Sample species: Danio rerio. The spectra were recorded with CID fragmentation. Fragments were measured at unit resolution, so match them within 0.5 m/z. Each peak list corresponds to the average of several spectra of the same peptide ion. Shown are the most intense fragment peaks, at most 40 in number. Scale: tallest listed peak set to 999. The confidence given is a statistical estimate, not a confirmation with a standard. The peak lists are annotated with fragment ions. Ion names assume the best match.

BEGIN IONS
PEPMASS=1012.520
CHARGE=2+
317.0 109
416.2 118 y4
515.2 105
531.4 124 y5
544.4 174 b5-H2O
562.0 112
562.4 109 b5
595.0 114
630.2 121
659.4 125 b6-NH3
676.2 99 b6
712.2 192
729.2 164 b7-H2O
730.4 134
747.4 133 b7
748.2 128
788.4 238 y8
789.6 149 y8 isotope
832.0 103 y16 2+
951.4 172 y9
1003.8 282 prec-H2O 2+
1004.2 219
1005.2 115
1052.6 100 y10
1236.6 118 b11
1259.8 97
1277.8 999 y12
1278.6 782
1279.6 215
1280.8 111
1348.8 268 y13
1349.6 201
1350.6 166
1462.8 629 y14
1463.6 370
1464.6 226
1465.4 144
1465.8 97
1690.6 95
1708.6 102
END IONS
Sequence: FDVTVNAPQTYSVADVGLK
ID confidence: 99%
Residues whose order the peaks leave open: F1-V3, T4-V5, P8-Q9, S12-A14, V16-K19